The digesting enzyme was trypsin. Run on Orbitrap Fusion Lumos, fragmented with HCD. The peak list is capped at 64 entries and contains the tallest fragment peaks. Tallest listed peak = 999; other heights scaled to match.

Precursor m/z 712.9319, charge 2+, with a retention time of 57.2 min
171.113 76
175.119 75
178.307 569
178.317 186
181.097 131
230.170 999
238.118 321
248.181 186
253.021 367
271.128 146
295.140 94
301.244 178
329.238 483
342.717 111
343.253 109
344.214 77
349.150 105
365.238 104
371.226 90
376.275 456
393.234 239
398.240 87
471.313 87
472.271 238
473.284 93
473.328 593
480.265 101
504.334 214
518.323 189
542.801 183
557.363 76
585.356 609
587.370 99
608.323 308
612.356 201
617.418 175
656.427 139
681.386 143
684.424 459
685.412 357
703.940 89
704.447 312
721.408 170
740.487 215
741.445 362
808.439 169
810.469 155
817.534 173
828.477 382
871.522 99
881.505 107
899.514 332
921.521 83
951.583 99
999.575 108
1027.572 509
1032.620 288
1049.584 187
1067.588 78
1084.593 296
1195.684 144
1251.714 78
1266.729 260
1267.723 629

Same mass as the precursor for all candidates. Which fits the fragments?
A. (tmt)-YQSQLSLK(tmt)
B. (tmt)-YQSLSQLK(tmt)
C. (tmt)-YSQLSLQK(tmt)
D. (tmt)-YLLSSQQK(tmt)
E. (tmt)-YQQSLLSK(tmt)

Best fit: C
b and y ions with a match: 6 for A, 10 for B, 13 for C, 6 for D and 4 for E.

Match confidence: secure
Peak annotations: 230.170 whole tag; 376.275 y1; 704.447 y4; 608.323 b3; 1032.620 y7; 393.234 b1; 504.334 y2; 1049.584 b7; 617.418 y3; 817.534 y5; 721.408 b4; 808.439 b5; 365.238 a1; 480.265 b2; 921.521 b6; 344.214 y4-NH3^2